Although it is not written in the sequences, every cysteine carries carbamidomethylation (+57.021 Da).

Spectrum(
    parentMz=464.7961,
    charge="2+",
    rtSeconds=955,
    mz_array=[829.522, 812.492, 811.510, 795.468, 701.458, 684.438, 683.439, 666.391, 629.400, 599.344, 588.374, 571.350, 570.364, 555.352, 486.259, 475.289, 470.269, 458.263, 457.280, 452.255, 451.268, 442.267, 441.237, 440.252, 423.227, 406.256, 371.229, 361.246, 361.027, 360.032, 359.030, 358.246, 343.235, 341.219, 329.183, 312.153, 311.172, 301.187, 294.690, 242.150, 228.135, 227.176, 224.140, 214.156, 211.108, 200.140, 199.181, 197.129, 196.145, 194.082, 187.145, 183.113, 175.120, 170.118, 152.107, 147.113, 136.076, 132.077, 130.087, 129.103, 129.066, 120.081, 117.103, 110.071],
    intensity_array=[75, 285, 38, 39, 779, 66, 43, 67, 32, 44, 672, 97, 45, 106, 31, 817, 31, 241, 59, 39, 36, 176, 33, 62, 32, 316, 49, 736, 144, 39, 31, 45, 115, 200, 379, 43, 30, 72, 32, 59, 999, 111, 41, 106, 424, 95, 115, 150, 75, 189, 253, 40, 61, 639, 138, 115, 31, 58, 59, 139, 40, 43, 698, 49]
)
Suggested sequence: VQIINK[hydroxyisobutyryl]K
Estimated confidence: high
Alternatives: none found
Theoretical neutral mass: 927.5753 Da
Matched intensity: 66%
Residues the ladder does not order: none
Annotated peaks:
m/z 147.113: y1+
m/z 361.246: y2+
m/z 475.289: y3+
m/z 588.374: y4+
m/z 294.690: y4++
m/z 701.458: y5+
m/z 829.522: y6+
m/z 228.135: b2+
m/z 341.219: b3+
m/z 129.103: y1-H2O+
m/z 130.087: y1-NH3+
m/z 343.235: y2-H2O+
m/z 457.280: y3-H2O+
m/z 458.263: y3-NH3+
m/z 570.364: y4-H2O+
m/z 571.350: y4-NH3+
m/z 684.438: y5-NH3+
m/z 812.492: y6-NH3+
m/z 211.108: b2-NH3+
m/z 200.140: a2+
m/z 199.181: internal II-CO
m/z 214.156: internal QI-CO
m/z 227.176: internal II
m/z 242.150: internal QI
m/z 301.187: internal NK[hydroxyisobutyryl]-CO
m/z 329.183: internal NK[hydroxyisobutyryl]
m/z 442.267: internal INK[hydroxyisobutyryl]
m/z 555.352: internal IINK[hydroxyisobutyryl]

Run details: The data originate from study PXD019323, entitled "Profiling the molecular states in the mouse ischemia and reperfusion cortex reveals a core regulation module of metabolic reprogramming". Material from Mus musculus was analysed. Brain tissue lysed in 8 M urea, reduced, alkylated, trypsin digested; lactylpeptides enriched with pan anti-lactyllysine antibody beads; nanoLC (EASY-nLC 1000, 15 cm C18) on Q Exactive Plus, DDA top 12. Cleaved with trypsin. Note that the data were acquired on Q Exactive Plus with HCD fragmentation.